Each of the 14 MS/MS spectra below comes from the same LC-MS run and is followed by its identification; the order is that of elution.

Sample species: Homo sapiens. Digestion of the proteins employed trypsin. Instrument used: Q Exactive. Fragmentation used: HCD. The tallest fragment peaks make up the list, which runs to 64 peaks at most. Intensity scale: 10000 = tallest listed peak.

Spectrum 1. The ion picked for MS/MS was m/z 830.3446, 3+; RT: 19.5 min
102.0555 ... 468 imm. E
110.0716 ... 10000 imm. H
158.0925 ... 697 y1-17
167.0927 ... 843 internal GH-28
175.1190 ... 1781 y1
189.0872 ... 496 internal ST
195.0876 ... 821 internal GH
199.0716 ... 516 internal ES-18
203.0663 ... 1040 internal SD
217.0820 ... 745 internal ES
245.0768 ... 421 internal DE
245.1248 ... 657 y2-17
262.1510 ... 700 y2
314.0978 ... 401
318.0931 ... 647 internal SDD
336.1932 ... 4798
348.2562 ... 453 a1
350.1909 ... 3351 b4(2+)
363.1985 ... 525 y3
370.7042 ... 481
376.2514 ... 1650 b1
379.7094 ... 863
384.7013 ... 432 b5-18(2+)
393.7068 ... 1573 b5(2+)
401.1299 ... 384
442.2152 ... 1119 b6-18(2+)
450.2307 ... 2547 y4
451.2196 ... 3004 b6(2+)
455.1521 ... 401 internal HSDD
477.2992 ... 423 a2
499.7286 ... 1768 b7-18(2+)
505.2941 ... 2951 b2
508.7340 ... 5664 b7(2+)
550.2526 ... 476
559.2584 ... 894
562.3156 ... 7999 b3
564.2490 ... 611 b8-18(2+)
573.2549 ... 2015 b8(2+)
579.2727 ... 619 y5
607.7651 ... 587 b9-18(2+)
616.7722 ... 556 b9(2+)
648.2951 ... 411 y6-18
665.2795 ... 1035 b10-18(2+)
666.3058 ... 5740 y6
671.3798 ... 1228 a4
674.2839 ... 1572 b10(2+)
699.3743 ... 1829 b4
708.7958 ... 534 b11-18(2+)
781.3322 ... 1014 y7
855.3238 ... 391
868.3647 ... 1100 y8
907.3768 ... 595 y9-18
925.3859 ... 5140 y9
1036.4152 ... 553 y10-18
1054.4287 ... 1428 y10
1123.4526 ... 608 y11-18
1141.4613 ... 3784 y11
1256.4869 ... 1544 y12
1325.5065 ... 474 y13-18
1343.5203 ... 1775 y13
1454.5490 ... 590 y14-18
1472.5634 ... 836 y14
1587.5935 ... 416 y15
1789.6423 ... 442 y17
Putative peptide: [+304.2071]-AEGHSDDESDSEGSDSESTSR with an M+1 precursor - 99%

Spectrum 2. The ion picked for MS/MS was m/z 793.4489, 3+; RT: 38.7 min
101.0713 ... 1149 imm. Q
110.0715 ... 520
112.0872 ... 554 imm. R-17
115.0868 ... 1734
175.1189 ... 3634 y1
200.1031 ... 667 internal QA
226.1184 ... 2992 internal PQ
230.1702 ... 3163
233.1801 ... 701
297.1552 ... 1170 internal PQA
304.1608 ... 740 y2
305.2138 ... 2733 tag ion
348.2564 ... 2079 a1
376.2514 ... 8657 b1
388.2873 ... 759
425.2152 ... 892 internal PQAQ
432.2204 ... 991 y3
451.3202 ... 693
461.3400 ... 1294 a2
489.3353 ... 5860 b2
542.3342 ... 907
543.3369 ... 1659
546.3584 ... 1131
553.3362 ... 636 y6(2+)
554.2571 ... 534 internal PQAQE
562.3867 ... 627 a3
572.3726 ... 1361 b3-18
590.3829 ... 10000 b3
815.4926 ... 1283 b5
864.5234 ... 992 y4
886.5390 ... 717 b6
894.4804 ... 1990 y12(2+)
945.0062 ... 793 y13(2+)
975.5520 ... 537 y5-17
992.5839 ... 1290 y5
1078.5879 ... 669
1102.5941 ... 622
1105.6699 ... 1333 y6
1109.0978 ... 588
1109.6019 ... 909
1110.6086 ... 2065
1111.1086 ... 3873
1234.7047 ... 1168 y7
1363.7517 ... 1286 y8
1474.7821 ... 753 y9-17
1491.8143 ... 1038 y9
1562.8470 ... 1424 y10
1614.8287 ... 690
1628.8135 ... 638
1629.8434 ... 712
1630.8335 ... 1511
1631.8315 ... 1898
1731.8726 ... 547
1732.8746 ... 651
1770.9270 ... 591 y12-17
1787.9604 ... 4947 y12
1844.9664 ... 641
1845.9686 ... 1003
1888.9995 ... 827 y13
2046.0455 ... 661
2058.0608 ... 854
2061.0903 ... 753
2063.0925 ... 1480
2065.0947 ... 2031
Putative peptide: [+304.2071]-AITPQAQEELQK[+304.2071]QER with an M+1 precursor - 99%

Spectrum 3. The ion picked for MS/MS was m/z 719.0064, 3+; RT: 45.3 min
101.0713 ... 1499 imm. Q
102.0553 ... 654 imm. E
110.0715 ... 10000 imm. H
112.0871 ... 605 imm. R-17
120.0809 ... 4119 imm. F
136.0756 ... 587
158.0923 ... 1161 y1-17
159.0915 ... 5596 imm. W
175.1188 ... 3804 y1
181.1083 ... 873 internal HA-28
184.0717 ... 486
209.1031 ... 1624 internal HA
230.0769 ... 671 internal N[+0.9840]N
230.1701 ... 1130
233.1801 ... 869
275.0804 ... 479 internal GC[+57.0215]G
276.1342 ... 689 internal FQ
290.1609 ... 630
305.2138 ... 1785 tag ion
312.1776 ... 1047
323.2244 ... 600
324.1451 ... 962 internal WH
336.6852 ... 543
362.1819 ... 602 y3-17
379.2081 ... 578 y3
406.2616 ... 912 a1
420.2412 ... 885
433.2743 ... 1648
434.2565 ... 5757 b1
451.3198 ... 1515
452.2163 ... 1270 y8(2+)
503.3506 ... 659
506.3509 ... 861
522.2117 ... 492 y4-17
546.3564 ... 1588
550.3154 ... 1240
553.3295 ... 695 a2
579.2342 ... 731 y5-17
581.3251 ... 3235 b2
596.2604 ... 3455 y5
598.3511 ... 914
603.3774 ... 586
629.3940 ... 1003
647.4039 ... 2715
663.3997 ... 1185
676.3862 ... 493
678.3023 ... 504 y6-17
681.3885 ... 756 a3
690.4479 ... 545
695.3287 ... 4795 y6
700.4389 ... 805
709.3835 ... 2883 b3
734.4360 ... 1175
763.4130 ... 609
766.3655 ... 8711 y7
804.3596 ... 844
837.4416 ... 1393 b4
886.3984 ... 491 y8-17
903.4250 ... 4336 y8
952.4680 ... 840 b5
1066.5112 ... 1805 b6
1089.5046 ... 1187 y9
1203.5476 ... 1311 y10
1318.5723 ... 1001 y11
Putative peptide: [+304.2071]-EFQQN[+0.9840]NWHAVGC[+57.0215]GFR - 98%

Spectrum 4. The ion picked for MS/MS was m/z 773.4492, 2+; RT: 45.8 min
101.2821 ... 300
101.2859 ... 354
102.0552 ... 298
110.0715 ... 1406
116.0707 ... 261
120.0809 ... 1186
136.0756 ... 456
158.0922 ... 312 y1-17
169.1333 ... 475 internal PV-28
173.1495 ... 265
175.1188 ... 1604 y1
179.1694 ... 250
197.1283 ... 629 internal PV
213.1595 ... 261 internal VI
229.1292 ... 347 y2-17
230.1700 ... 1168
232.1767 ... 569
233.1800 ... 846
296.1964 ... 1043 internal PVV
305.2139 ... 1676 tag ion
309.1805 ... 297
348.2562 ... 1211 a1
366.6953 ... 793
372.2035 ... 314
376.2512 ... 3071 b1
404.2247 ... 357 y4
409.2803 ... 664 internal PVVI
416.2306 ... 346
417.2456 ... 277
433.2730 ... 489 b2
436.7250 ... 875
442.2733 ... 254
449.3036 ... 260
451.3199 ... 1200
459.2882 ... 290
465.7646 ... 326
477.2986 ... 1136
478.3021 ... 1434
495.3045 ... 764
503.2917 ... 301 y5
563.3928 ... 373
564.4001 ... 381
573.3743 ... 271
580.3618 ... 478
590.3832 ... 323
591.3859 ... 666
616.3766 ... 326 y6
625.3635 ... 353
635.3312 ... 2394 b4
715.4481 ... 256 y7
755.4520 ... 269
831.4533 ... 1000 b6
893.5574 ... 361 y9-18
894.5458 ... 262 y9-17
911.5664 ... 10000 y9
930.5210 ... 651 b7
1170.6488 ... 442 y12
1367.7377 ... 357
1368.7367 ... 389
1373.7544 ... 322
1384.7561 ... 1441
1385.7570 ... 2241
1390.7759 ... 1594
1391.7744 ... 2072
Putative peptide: [+304.2071]-AGSDPVVIVSAAR - 99%

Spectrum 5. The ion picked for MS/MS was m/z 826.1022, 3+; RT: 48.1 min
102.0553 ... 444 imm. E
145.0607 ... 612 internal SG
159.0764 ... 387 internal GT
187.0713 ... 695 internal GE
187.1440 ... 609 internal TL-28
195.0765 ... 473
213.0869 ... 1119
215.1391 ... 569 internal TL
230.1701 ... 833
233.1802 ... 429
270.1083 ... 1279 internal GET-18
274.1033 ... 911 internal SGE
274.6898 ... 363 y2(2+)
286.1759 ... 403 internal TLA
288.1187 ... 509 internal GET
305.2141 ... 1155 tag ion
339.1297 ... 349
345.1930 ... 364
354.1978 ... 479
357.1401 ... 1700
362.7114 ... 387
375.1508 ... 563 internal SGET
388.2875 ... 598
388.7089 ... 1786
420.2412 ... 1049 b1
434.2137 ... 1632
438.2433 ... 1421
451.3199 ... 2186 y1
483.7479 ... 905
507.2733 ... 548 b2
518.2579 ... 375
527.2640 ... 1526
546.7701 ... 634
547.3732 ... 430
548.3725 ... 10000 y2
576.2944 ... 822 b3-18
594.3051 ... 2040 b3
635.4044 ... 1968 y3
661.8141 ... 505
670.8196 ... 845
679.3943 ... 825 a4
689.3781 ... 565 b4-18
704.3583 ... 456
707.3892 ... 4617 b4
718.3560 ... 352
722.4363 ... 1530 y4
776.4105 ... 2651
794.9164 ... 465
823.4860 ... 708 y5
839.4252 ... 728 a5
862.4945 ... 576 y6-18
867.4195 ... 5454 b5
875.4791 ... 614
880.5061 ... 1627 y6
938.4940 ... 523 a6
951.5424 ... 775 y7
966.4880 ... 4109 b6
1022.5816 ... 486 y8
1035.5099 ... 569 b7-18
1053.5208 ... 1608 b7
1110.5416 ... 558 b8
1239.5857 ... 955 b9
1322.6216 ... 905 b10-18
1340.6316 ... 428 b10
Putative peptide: [+304.2071]-DSSLC[+57.0215]VSGETLAAGTSSPK[+304.2071] with an M+1 precursor - 99%

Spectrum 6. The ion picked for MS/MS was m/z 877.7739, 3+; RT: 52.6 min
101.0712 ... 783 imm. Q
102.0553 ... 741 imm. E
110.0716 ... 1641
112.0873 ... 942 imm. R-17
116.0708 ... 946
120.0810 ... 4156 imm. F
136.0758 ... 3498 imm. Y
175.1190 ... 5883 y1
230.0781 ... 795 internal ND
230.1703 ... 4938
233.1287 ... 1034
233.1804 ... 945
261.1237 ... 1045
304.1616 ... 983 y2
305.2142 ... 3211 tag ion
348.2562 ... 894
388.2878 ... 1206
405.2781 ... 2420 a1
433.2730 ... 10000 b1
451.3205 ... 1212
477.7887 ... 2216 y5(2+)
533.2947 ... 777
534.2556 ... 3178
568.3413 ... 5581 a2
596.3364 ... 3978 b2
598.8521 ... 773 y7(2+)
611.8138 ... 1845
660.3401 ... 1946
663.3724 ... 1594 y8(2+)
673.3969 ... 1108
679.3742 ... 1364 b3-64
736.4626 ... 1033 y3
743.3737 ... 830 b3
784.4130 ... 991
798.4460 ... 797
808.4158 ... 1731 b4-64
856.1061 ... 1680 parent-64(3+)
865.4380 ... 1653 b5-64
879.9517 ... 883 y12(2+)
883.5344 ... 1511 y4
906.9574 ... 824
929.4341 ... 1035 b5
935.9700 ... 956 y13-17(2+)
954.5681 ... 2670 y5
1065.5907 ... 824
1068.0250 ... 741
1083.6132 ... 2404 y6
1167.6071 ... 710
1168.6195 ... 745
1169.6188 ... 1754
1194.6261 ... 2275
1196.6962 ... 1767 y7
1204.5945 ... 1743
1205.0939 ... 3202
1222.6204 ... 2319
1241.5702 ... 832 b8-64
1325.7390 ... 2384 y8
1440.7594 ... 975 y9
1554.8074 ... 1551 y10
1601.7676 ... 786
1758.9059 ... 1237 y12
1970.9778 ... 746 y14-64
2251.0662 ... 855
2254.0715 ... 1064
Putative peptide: [+304.2071]-QYM[+15.9949]EGFNDELEAFK[+304.2071]ER with an M+1 precursor - 99%

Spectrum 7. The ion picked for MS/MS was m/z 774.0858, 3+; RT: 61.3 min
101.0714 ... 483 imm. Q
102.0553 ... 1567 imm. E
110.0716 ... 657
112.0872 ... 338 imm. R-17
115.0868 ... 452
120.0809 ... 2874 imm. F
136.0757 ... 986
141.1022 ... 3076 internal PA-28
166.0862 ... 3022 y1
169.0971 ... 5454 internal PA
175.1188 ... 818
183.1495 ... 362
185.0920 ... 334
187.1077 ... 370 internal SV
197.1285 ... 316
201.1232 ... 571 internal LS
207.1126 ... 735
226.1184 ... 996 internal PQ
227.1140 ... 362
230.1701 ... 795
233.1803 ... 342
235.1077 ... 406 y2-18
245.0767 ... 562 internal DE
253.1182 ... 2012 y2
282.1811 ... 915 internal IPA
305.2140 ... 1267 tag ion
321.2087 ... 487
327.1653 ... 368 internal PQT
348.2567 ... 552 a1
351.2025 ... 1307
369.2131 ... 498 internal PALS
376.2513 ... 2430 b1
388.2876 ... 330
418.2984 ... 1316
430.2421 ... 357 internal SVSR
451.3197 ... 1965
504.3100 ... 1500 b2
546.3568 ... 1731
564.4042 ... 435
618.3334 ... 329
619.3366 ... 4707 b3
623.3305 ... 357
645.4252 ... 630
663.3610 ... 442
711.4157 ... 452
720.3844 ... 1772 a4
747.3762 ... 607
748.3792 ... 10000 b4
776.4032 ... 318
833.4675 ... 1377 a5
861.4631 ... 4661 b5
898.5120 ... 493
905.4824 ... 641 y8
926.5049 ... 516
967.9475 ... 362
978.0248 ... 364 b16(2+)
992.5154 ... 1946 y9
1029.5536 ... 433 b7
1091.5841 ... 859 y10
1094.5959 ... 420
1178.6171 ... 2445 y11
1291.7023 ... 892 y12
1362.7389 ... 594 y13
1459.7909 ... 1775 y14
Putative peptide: [+304.2071]-AQDEIPALSVSRPQTGLSF - 99%

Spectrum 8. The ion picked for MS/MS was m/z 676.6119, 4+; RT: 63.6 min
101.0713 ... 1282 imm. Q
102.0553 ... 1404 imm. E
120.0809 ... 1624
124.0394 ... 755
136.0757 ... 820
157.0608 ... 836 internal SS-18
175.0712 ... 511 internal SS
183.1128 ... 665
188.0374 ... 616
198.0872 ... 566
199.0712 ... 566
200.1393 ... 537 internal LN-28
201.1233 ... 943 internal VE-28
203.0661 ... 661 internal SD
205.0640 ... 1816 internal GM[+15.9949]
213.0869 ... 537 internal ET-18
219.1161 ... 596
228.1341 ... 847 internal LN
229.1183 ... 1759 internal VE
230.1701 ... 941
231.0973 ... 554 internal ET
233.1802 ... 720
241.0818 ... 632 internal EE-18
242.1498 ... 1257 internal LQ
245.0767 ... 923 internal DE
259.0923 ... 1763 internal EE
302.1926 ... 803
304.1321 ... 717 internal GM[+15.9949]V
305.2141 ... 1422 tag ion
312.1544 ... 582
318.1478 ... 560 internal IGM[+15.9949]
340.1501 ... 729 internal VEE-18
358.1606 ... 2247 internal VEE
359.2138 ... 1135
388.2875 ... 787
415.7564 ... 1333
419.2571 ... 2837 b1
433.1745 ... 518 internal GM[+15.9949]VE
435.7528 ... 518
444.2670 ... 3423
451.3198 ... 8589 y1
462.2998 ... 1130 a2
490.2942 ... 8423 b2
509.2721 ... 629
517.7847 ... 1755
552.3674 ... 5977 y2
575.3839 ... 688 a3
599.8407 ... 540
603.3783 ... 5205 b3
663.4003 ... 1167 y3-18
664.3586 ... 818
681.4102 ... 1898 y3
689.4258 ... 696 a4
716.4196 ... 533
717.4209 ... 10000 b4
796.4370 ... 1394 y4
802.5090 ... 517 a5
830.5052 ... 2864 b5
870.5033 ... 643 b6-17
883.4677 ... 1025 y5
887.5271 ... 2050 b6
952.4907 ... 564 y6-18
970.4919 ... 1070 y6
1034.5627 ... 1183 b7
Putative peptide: [+304.2071]-NALNIGM[+15.9949]VEEVLQSSDETK[+304.2071] with an M+2 precursor - 99%

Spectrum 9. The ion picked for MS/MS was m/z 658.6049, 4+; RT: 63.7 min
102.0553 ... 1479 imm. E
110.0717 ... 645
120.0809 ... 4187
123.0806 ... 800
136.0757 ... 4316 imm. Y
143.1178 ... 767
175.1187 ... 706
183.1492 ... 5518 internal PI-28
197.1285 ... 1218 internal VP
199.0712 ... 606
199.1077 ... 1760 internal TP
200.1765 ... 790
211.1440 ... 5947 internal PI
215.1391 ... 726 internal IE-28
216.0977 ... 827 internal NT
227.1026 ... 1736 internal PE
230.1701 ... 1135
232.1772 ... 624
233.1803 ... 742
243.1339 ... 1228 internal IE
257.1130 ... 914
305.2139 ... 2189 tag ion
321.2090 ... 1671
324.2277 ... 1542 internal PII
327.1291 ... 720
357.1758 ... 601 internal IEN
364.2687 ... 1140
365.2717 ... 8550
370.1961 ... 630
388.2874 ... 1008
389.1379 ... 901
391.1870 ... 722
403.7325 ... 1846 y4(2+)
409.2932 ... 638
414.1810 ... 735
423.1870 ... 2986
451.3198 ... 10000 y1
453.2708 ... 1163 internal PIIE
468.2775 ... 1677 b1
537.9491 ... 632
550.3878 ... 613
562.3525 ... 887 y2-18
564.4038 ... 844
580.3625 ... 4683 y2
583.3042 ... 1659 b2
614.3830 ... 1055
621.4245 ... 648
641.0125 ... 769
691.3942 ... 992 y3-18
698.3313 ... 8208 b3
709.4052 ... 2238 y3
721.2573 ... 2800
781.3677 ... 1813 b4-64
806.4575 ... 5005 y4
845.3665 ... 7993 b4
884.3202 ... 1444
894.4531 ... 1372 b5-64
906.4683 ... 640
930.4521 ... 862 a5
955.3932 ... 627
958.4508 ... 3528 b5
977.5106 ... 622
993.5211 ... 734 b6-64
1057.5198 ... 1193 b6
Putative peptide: [+304.2071]-YDDM[+15.9949]LVVPIIENTPEEK[+304.2071] with an M+2 precursor - 99%

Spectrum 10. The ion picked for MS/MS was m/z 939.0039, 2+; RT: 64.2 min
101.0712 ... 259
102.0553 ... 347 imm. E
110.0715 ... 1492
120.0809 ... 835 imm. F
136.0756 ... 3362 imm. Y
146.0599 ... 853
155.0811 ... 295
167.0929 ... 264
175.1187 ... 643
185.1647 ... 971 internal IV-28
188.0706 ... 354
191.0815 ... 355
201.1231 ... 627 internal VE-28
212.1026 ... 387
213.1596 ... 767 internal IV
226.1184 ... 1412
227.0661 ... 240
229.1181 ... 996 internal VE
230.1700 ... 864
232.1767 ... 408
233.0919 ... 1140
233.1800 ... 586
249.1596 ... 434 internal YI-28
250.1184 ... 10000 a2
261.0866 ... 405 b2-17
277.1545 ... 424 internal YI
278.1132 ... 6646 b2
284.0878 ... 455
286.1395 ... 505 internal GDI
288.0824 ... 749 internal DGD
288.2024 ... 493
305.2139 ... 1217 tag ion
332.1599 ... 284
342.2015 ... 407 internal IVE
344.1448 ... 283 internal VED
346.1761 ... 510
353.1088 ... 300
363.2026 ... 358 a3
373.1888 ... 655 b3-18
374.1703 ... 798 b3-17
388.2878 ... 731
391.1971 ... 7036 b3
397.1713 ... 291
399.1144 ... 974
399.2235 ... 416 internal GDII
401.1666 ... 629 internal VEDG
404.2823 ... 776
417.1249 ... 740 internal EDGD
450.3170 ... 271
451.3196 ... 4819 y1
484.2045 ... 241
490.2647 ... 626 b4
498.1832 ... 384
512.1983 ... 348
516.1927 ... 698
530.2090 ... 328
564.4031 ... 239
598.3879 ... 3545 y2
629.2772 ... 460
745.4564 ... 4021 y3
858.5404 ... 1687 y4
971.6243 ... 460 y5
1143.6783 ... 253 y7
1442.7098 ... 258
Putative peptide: NYIVEDGDIIFFK[+304.2071] - 99%

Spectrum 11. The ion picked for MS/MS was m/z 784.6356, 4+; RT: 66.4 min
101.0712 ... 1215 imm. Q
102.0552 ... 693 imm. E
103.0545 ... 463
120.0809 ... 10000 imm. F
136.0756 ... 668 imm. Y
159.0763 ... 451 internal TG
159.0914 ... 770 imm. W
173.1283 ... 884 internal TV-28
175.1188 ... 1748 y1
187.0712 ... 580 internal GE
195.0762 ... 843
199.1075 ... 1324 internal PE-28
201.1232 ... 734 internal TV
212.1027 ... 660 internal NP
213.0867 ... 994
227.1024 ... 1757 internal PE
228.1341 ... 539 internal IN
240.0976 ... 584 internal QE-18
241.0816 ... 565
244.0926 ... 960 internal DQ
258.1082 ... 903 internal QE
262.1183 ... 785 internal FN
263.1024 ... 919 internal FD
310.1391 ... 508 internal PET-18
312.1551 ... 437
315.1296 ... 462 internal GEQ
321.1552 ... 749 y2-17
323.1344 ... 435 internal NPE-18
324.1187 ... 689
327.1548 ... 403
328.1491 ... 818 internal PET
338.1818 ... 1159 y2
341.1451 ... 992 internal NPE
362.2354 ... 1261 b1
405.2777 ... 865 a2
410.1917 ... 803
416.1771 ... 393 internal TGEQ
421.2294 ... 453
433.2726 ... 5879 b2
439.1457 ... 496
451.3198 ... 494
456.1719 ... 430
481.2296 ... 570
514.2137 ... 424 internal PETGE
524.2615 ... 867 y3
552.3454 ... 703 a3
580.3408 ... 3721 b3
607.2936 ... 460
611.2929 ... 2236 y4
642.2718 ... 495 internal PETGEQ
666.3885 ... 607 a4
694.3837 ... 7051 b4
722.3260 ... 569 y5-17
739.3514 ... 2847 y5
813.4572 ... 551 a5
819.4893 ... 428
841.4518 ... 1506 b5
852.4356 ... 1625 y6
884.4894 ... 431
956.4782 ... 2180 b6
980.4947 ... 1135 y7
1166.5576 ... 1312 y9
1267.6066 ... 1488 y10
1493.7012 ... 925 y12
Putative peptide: [+304.2071]-GAFNFDQETVINPETGEQIQSWYR with an M+2 precursor - 98%

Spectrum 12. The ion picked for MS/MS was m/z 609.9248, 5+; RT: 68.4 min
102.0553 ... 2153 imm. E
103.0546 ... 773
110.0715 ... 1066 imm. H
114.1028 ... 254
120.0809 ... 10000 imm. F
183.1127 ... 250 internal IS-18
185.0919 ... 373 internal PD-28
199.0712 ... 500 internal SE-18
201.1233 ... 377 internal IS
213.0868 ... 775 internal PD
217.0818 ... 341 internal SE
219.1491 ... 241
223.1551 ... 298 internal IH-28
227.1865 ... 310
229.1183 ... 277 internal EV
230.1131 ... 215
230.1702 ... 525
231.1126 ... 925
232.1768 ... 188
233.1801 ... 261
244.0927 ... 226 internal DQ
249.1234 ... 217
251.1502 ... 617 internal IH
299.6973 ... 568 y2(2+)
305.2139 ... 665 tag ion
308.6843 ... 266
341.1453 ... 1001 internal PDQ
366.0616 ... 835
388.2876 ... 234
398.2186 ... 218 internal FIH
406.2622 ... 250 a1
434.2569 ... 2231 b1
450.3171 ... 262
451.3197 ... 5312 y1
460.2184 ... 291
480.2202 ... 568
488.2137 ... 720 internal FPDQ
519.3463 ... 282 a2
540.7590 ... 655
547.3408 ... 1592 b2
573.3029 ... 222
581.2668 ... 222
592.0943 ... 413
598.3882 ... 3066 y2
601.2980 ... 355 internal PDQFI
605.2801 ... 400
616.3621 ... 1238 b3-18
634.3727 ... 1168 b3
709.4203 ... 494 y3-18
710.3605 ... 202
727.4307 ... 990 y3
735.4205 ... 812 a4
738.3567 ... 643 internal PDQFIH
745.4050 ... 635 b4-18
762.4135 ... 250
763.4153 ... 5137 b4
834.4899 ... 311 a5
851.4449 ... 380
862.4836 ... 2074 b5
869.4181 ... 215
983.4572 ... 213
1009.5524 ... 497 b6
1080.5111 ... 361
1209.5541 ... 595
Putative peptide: [+304.2071]-EISEVFPDQFIHLGGDEVEFK[+304.2071] with an M+2 precursor - 90%

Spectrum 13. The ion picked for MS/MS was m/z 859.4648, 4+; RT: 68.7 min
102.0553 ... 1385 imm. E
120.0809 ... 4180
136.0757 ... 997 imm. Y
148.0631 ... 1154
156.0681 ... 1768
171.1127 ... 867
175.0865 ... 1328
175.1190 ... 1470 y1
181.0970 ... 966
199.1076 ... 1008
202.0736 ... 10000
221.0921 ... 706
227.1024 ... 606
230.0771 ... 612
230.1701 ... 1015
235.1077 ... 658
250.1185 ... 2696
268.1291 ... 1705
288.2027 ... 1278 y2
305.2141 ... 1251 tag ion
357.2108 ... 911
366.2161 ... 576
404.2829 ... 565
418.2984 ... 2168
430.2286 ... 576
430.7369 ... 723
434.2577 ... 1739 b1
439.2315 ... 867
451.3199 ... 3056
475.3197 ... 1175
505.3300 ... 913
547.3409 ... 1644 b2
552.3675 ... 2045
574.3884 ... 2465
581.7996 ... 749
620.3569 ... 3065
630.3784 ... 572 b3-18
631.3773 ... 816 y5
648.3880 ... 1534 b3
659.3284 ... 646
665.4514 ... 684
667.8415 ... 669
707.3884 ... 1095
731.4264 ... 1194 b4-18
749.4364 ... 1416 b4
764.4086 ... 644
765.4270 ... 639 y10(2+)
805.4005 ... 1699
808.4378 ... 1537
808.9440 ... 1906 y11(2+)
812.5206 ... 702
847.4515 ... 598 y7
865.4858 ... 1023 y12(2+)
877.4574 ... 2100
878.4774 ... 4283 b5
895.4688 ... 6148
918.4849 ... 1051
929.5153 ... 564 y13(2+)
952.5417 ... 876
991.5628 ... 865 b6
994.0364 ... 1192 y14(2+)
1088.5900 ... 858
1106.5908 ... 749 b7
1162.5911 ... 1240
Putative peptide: [+304.2071]-ELTTEIDNNIEQISSYK[+304.2071]SEITELR with an M+1 precursor - 98%

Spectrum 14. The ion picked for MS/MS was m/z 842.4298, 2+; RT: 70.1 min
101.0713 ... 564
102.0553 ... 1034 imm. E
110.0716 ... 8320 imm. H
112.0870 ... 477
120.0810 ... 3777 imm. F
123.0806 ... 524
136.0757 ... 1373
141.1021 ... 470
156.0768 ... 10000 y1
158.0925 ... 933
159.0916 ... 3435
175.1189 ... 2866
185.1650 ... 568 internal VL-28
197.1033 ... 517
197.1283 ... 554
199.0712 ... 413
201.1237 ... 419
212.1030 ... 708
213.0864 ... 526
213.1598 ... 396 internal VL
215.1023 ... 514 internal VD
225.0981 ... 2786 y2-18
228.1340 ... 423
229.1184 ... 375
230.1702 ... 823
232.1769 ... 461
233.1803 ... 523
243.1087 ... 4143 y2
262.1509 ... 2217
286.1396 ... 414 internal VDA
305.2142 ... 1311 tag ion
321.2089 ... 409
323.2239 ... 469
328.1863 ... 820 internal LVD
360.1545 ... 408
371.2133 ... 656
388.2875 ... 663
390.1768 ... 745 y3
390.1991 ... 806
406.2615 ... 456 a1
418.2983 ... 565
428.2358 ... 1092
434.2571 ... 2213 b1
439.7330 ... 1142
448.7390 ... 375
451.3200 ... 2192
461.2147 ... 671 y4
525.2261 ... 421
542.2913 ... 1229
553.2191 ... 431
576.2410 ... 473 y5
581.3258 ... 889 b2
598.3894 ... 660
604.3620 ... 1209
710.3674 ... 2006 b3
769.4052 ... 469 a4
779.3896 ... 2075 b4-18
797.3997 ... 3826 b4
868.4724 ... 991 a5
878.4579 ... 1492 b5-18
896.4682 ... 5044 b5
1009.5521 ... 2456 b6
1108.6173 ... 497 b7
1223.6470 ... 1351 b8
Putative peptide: [+304.2071]-EFESVLVDAFSH - 99%